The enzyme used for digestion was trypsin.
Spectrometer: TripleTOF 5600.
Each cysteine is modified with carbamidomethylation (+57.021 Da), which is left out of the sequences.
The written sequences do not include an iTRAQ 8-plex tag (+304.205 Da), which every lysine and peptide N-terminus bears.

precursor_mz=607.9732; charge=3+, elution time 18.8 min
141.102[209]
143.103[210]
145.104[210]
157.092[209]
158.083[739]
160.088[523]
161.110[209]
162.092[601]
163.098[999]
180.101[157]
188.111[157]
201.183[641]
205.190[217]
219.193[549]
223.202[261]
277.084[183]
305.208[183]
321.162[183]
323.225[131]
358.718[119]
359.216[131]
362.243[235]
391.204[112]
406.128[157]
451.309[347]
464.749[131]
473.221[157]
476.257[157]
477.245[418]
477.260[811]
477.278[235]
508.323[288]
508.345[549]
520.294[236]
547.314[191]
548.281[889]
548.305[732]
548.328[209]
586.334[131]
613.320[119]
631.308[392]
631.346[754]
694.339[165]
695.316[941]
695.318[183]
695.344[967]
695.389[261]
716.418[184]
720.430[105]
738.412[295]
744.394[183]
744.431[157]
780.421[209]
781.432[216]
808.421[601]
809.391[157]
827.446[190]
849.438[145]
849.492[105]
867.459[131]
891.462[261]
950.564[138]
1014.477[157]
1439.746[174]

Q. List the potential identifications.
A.
- GDAM(ox)IM(ox)EETGK, probability 0.98

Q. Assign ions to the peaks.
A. 508.345 y(2) | 867.459 y(5) | 362.243 b(1) | 477.260 b(2) | 548.305 b(3) | 695.344 b(4) | 808.421 b(5) | 720.430 y(4)-H2O | 744.431 b(5)-CH4SO | 891.462 b(6)-CH4SO | 520.294 a(3) | 406.128 int. M(ox)EE

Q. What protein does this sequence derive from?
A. Peptidase M24 domain-containing protein (PA2G4, A0ABI7ZN17), residues 52 to 62.

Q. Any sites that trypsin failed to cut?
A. No, none.

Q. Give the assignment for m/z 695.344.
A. Ion b(4) is the peak at m/z 695.344: the first 4 residues (GDAM), charge 1+.